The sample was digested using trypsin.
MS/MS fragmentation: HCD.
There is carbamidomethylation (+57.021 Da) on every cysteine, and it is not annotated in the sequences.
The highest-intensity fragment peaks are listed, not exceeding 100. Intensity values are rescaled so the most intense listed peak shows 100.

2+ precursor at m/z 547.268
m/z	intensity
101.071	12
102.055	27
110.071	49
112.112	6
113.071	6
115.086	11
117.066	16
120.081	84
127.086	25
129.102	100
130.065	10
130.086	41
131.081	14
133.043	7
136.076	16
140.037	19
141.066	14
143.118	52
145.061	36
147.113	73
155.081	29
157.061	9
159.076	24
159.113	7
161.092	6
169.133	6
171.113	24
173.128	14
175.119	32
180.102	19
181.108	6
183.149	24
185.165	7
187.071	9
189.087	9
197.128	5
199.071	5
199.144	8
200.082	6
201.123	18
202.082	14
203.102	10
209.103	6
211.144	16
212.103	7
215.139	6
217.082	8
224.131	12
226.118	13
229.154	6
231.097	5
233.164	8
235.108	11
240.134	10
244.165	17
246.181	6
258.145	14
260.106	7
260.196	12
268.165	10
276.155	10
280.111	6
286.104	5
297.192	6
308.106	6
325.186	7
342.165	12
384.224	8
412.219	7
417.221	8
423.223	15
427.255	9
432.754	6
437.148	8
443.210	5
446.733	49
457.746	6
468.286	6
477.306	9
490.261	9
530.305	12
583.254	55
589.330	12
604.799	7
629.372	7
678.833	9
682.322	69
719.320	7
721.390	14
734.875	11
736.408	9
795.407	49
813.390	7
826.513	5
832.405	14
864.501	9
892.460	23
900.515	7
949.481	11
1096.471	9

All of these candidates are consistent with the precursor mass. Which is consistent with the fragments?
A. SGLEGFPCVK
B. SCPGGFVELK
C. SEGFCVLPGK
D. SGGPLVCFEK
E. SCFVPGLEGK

D - SGGPLVCFEK.

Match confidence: near certain
Annotation: imm(E) at 102.055; a2+ at 117.066; imm(F) at 120.081; y1-H2O+ at 129.102; y1-NH3+ at 130.086; imm(C(cam)) at 133.043; b2+ at 145.061; y1+ at 147.113; b3+ at 202.082; internal GGP at 212.103; y2-H2O+ at 258.145; internal GPL at 268.165; y2+ at 276.155; internal GGPL at 325.186; a5+ at 384.224; b5+ at 412.219; y3+ at 423.223; internal CFE at 437.148; y7++ at 446.733; y4+ at 583.254; y5+ at 682.322; y6+ at 795.407; y7+ at 892.460; y8+ at 949.481